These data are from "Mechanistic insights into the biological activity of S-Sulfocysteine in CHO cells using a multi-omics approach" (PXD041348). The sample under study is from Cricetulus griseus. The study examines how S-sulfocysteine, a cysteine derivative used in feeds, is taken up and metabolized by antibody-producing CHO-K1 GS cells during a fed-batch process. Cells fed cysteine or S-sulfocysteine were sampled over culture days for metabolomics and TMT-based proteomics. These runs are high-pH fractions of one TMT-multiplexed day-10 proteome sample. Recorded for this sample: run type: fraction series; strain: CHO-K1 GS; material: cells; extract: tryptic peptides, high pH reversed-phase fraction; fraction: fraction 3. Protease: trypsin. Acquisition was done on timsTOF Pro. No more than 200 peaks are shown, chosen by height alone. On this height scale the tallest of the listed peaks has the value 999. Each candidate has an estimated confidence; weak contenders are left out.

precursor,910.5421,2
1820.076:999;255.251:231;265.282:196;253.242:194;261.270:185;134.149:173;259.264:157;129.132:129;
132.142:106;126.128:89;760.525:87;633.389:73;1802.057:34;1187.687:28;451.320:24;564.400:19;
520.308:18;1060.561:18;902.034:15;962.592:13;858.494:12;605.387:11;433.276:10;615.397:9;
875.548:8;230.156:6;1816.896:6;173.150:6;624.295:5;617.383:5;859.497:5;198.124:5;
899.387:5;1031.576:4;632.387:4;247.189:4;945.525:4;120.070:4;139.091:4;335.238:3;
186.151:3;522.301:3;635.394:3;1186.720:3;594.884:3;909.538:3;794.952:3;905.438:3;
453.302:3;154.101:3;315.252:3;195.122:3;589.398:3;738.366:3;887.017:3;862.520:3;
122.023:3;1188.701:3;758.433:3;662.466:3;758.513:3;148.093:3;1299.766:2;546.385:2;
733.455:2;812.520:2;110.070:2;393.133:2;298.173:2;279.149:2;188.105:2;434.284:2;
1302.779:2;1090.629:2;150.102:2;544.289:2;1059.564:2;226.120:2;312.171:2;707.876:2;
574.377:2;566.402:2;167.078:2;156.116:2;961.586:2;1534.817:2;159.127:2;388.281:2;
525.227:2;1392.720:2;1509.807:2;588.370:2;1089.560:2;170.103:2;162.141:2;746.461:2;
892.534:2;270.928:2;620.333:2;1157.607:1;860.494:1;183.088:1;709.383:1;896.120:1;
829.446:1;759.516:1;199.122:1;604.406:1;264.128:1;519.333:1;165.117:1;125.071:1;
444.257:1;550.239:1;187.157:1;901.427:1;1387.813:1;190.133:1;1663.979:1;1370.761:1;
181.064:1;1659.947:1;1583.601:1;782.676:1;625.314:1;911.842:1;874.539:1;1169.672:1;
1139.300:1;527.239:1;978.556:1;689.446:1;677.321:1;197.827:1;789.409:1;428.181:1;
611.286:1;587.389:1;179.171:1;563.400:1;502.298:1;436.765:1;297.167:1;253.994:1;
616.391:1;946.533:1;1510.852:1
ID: [+304.2071]-QSLPQSDPVLK[+304.2071]
Estimated confidence: strong, 90%
Modified residues: a TMTpro tag on the N-terminus and a TMTpro tag on K11
Elemental formula: C69[13C]14H140N16[15N]4O24
Mass error: -0.2 ppm
Bond coverage: 10 of 10
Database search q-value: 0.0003
Protein: Glyoxalase domain-containing protein 4 (Glod4, G3HTG9)
Peptide ends: one end was not made by the enzyme
Residues the ladder does not order: none
Ions assigned: y1 = 451.320, y2 = 564.400, y4 = 760.525, y5 = 875.548, y6 = 962.592, y7 = 1090.629, y8 = 1187.687, y10 = 1387.813, b1 = 433.276, b2 = 520.308, b3 = 633.389, b5 = 858.494, b6 = 945.525, b7 = 1060.561, b8 = 1157.607, y8-H2O = 1169.672, y10-NH3 = 1370.761, b2-H2O = 502.298, a3 = 605.387, precursor-NH3^2+ = 902.034, precursor = 1820.076, tag reporter = 126.128, tag reporter = 129.132, tag reporter = 132.142, tag reporter = 134.149, b5 iso1 = 859.497, b5 iso2 = 860.494, b6 iso1 = 946.533